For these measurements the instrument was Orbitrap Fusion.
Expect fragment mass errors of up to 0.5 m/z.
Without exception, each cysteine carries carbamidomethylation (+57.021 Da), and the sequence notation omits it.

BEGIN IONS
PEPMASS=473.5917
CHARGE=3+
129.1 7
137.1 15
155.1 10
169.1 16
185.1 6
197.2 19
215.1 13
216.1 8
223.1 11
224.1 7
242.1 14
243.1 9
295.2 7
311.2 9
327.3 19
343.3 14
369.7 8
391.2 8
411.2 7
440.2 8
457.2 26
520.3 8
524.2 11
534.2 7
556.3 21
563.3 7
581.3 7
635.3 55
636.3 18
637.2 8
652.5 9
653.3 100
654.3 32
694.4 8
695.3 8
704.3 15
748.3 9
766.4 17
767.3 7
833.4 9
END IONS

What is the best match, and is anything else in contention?
EIR[Label:13C(6)15N(4)]EDLPVNTSK[Label:13C(6)15N(2)] (confidence 0.99)

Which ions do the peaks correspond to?
m/z 653.3: y6 or b5
m/z 635.3: b5-H2O
m/z 457.2: y4
m/z 556.3: y5
m/z 327.3: y6++ or b5++
m/z 766.4: b6 or y7
m/z 137.1: y1-H2O
m/z 242.1: y2
m/z 343.3: y3
m/z 215.1: a2
m/z 155.1: y1
m/z 520.3: b4-H2O
m/z 391.2: b3-H2O
m/z 440.2: y4-NH3

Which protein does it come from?
Protein LYRIC (MTDH, Q86UE4), residues 468 to 479.